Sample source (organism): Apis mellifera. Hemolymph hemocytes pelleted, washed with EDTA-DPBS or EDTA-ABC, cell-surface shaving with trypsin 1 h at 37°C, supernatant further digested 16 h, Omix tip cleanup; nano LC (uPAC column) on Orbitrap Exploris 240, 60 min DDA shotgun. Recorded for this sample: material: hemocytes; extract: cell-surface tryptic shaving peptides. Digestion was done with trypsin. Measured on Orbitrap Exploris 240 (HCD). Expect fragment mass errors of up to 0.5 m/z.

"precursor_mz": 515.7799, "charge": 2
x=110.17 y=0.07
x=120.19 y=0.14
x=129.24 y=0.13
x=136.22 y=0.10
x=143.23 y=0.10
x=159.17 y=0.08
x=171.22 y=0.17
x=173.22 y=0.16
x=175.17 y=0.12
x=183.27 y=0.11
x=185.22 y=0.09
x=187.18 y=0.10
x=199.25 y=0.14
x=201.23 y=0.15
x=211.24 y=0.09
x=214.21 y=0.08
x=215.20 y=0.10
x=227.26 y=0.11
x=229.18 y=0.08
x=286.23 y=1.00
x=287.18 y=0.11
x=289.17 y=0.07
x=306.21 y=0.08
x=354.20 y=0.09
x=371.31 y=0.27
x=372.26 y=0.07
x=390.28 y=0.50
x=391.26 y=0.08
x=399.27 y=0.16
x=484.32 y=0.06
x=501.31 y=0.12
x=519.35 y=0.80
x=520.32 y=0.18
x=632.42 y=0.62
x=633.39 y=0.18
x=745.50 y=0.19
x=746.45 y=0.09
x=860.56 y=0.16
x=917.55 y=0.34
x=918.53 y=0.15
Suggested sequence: LGDLIEGTGR
Confidence: 99%
Mods: none | Elemental formula: C43H75N13O16 | Calculated monoisotopic mass: 1029.5455 Da | Intensity explained: 74% | Backbone bonds with an ion: 7 of 9 | Source protein: Hexamerin 110 (Hex110, A0A7M6UMR7) | Taxon: Apis mellifera | Measured neutral mass: 1029.545 Da | Peptide ends: one end was not made by the enzyme | Residues the ladder does not order: G7-G9
Peak assignments:
m/z 143.23: a(2)
m/z 171.22: b(2)
m/z 175.17: y(1)
m/z 214.21: y(2)-H2O
m/z 215.20: y(2)-NH3
m/z 286.23: b(3)
m/z 371.31: a(4)
m/z 390.28: y(4)
m/z 391.26: y(4) M+1
m/z 399.27: b(4)
m/z 484.32: a(5)
m/z 501.31: y(5)-H2O
m/z 519.35: y(5)
m/z 520.32: y(5) M+1
m/z 632.42: y(6)
m/z 633.39: y(6) M+1
m/z 745.50: y(7)
m/z 746.45: y(7) M+1
m/z 860.56: y(8)
m/z 917.55: y(9)
m/z 918.53: y(9) M+1